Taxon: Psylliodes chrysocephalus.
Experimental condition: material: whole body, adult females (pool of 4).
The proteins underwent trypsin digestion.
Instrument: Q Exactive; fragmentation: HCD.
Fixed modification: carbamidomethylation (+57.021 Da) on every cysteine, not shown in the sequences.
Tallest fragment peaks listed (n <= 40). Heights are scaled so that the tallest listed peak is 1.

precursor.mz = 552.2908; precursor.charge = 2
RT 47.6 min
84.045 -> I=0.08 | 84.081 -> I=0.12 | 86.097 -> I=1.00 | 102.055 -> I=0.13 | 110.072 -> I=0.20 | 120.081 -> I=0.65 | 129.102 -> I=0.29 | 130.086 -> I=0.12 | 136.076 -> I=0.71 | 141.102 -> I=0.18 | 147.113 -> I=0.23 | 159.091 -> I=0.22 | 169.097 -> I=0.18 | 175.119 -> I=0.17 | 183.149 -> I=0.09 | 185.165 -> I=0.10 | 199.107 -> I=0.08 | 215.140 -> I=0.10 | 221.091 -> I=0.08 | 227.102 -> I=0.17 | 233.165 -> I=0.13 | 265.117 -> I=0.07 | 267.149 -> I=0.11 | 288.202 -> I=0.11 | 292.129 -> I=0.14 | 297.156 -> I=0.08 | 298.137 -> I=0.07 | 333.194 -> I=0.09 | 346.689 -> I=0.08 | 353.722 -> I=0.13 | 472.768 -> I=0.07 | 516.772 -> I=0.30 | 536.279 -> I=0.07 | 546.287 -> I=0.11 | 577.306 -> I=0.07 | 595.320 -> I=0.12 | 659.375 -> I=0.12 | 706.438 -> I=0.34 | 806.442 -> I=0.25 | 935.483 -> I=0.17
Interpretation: APEFLEELR
Posterior probability: 0.99
Close rivals: nothing close
Modified residues: none; Chemical formula: C50H78N12O16; Explained intensity: 50%; Bonds covered: 7 of 8; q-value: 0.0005; From protein: Myosin light chain kinase, smooth muscle (PSYICH_LOCUS3362, A0A9P0G9M1); Location: 164-172; Taxon: Psylliodes chrysocephalus; Order not fixed by the main ion series: none
Ions assigned: {"imm. E-H2O": 84.045, "imm. L/I": 86.097, "imm. E": 102.055, "imm. F": 120.081, "a_2+": 141.102, "b_2+": 169.097, "y_1+": 175.119, "int PE-CO": 199.107, "int PE": 227.102, "y_2+": 288.202, "b_3+": 298.137, "y_8++": 516.772, "y_4+": 546.287, "y_5+": 659.375, "y_6+": 806.442, "y_7+": 935.483}